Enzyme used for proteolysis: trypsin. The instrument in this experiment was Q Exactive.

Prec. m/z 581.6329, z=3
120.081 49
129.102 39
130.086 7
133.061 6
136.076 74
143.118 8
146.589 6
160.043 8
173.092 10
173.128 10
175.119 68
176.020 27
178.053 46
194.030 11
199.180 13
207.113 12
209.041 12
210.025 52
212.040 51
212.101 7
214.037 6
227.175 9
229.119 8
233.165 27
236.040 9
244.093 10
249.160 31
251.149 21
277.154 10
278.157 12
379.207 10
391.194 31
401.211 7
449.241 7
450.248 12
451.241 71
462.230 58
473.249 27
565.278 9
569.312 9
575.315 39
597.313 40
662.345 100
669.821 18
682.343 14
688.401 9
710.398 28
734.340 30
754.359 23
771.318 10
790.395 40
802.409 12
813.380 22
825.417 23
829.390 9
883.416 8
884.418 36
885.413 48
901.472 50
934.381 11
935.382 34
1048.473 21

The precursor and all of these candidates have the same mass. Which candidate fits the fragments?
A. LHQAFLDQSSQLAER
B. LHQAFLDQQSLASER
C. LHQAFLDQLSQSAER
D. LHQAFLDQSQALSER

Candidate B. Match counts for b and y ions: 8 for A, 12 for B, 9 for C and 10 for D.

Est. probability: 0.99
What each peak is:
| m/z | ion |
|---|---|
| 120.081 | imm(F) |
| 175.119 | y1 |
| 251.149 | b2 |
| 379.207 | b3 |
| 391.194 | y3 |
| 450.248 | b4 |
| 462.230 | y4 |
| 565.278 | y10-NH3++ |
| 575.315 | y5 |
| 597.313 | b5 |
| 662.345 | y6 |
| 710.398 | b6 |
| 790.395 | y7 |
| 825.417 | b7 |